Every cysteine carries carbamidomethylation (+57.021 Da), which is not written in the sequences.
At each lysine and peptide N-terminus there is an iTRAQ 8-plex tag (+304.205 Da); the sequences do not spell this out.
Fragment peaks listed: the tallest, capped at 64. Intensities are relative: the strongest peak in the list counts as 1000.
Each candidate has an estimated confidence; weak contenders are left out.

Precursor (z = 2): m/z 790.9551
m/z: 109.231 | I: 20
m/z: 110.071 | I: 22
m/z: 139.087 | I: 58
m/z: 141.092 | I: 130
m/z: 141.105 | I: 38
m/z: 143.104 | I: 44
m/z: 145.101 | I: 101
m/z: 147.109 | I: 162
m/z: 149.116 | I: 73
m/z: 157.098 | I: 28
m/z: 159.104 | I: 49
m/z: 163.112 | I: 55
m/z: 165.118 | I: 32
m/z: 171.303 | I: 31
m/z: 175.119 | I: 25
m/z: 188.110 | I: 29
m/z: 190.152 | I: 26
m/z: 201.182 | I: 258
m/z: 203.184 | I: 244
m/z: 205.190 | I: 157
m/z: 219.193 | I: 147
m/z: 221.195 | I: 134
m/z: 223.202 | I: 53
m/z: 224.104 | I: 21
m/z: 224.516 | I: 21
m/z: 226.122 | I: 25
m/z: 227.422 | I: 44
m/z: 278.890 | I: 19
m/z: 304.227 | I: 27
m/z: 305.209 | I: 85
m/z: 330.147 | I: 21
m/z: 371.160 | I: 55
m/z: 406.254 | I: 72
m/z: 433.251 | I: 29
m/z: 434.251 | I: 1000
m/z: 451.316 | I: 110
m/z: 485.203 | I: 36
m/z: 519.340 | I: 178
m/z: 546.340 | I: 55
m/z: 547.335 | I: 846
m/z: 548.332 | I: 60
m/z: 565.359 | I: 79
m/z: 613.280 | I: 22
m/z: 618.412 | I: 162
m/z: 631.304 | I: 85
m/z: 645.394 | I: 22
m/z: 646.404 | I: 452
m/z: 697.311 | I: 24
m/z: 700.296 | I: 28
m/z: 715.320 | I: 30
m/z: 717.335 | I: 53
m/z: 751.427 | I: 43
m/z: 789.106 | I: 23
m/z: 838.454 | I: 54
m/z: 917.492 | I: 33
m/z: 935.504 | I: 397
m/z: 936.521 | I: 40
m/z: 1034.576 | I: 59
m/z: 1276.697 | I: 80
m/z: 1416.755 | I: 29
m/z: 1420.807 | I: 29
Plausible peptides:
* ELVPSGENK: 0.99
PTMs: only the fixed ones
Backbone bonds with an ion: 7 of 8
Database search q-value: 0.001
Organism: Capra hircus
Measured neutral mass: 1579.896 Da
Marked peaks: b1 at 434.25 | b2 at 547.34 | b3 at 646.40 | y6 at 935.50 | a2 at 519.34 | a3 at 618.41 | y1 at 451.32 | whole tag at 305.21 | y2 at 565.36 | a1 at 406.25 | y2-NH3 at 548.33 | y7 at 1034.58 | y5 at 838.45 | y4 at 751.43 | y6-H2O at 917.49

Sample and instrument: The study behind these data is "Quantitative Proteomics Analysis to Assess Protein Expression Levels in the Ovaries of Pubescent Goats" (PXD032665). Sample source (organism): Capra hircus. Experimental condition: strain: Anhui white goat; material: ovary; itraq mix: prepubertal and pubertal ovaries. Proteins were subjected to digestion with trypsin. Instrument = Q Exactive HF.